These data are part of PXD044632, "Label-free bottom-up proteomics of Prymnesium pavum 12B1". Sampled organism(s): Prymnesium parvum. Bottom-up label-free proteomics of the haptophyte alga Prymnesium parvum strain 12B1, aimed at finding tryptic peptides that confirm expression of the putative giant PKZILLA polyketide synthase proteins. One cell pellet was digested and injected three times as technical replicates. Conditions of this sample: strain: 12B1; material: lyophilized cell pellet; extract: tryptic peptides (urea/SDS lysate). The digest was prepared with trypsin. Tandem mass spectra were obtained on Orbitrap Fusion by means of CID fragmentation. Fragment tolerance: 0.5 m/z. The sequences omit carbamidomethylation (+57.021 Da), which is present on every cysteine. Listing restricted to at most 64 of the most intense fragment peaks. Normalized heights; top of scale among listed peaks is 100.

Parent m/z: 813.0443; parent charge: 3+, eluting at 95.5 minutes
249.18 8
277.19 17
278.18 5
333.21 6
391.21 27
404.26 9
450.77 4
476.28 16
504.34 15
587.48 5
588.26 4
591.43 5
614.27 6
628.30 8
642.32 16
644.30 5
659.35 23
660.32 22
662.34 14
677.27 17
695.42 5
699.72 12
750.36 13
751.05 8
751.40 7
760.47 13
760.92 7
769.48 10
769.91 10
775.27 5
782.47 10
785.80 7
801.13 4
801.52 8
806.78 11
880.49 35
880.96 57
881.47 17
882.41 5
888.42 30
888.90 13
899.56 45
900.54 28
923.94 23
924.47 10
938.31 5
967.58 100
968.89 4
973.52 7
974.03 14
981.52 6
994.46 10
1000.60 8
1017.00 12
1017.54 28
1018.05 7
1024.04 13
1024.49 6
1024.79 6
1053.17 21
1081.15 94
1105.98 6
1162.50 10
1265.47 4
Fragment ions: 628.30 is y11++; 750.36 is y13++ +ED; 806.78 is y14++ +L; 888.42 is y15++ +Y; 923.94 is y16++ +A; 967.58 is y17++ +S; 1024.04 is y18++ +I; 1081.15 is y19++ +N; 1162.50 is y20++ +Y; 277.19 is b2 +IY; 391.21 is b3 +N; 504.34 is b4 +I; 591.43 is b5 +S; 662.34 is b6 +A; 760.47 is y6-H2O; 644.30 is b6-H2O; 249.18 is a2; 476.28 is a4
Likeliest peptide: IYNISAYLEDHPGGEEVLM[Oxidation]DR (confidence 0.99)
Elemental formula: C106H161N27O37S
Calculated mass: 2436.1267 Da
Precursor mass error: -6.4 ppm
Matched intensity: 43%
Cleavages seen: 9 of 20
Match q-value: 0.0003
Source protein: Cytochrome b5 heme-binding domain-containing protein (AB1Y20_009798, A0AB34K5K5)
Species: Prymnesium parvum
Precursor neutral mass: 2436.111 Da
Order not fixed by the main ion series: E9-D10, H11-R21